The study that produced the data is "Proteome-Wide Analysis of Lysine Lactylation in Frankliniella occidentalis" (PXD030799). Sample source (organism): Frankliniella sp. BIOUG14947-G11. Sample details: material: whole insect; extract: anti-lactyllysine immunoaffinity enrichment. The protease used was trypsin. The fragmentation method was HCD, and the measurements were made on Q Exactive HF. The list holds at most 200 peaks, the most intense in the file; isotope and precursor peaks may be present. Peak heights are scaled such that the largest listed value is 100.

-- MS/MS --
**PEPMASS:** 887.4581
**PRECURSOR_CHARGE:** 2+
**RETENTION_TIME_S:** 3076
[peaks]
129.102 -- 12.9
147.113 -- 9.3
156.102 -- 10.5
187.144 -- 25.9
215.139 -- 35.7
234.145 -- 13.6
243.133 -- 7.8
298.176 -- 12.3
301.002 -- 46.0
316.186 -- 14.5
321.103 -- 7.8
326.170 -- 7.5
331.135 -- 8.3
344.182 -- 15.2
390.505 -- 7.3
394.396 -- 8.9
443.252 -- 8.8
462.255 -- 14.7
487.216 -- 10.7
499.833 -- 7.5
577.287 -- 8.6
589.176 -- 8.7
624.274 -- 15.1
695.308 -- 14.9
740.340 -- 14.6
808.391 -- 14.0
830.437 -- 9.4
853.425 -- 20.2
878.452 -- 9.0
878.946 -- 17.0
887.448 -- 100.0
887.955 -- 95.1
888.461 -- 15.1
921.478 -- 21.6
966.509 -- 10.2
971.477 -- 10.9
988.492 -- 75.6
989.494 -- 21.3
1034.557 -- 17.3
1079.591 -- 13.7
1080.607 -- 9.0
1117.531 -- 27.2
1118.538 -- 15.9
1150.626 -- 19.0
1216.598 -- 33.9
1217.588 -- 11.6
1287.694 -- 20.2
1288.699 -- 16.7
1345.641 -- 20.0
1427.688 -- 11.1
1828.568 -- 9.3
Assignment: DNGK[+72.0211]HALIIYDDLSK (prob. 0.85)
PTMs: lactylation on K4; Molecular formula: C78H124N20O27; Calculated monoisotopic mass: 1772.8945 Da; Mass error: +4.0 ppm; Explained intensity: 52%; Bond coverage: 11 of 14; Source protein: ATP synthase subunit alpha (LOC113206634, A0A482JNV8); Neutral mass: 1772.902 Da
Peaks accounted for: y_1-18 = 129.102 | y_1 = 147.113 | y_2 = 234.145 | y_4 = 462.255 | b_4 = 487.216 | y_5 = 577.287 | b_5 = 624.274 | b_6 = 695.308 | y_6 = 740.340 | b_7 = 808.391 | y_7 = 853.425 | p-18^2+ = 878.452 | p-17^2+ = 878.946 | p^2+ = 887.448 | p^2+ 13C = 887.955 | p^2+ 13C2 = 888.461 | b_8 = 921.478 | y_8 = 966.509 | b_9 = 1034.557 | y_9 = 1079.591 | y_10 = 1150.626 | y_11 = 1287.694 | y_11 13C = 1288.699 | b_12 = 1427.688